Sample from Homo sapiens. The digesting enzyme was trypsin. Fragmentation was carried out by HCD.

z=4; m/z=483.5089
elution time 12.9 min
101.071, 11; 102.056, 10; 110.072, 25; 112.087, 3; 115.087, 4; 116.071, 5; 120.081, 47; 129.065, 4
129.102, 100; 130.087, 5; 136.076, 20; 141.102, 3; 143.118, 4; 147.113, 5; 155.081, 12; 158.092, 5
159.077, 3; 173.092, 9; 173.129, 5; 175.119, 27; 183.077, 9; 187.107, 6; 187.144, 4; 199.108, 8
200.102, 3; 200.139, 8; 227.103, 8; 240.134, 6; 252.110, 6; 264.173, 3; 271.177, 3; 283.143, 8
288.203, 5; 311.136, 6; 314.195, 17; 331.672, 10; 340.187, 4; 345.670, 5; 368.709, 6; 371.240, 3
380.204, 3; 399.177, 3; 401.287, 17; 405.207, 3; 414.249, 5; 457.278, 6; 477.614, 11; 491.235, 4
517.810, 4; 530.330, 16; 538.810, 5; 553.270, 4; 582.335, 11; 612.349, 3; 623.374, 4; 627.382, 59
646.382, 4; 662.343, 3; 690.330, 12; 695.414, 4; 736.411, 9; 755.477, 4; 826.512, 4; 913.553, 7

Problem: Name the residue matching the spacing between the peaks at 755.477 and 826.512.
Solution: The peaks are 71.035 apart, matching alanine (A) with residue mass 71.037.

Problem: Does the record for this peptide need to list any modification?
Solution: No, there is none to report.

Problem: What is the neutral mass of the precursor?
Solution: 1930.006 Da, from (m/z − 1.00728) × 4.

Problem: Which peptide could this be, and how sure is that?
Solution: EAQKGGHFYSAKPEILR - high, 99%

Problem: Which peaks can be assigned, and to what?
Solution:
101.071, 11 Imm-Q; 102.056, 10 a1; 110.072, 25 Imm-H; 112.087, 3 Imm-R-NH3; 115.087, 4 ?; 116.071, 5 ?; 120.081, 47 Imm-F; 129.065, 4 ?
129.102, 100 ?; 130.087, 5 ?; 136.076, 20 Imm-Y; 141.102, 3 ?; 143.118, 4 ?; 147.113, 5 ?; 155.081, 12 ?; 158.092, 5 y1-NH3
159.077, 3 internal-SA; 173.092, 9 a2; 173.129, 5 ?; 175.119, 27 y1; 183.077, 9 b2-H2O; 187.107, 6 ?; 187.144, 4 ?; 199.108, 8 internal-PE-CO
200.102, 3 internal-AQ; 200.139, 8 internal-AK; 227.103, 8 internal-PE; 240.134, 6 ?; 252.110, 6 internal-GGH; 264.173, 3 ?; 271.177, 3 y2-NH3; 283.143, 8 ?
288.203, 5 y2; 311.136, 6 b3-H2O; 314.195, 17 y5^2; 331.672, 10 ?; 340.187, 4 internal-PEI; 345.670, 5 b7-H2O^2; 368.709, 6 ?; 371.240, 3 ?
380.204, 3 internal-KGGH; 399.177, 3 internal-GGHF; 401.287, 17 y3; 405.207, 3 ?; 414.249, 5 ?; 457.278, 6 y8^2; 477.614, 11 ?; 491.235, 4 ?
517.810, 4 ?; 530.330, 16 y4; 538.810, 5 y9^2; 553.270, 4 b6-H2O; 582.335, 11 ?; 612.349, 3 y10^2; 623.374, 4 ?; 627.382, 59 y5
646.382, 4 ?; 662.343, 3 ?; 690.330, 12 b7-H2O; 695.414, 4 ?; 736.411, 9 ?; 755.477, 4 y6; 826.512, 4 y7; 913.553, 7 y8

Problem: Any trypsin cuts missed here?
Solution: Number missed: 1, directly after K4.

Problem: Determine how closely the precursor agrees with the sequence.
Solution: The theoretical m/z is 483.5088, which gives an error of +0.2 ppm.

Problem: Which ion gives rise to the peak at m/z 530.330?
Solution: The peak at m/z 530.330 is y4: the last 4 residues (EILR), charge 1+.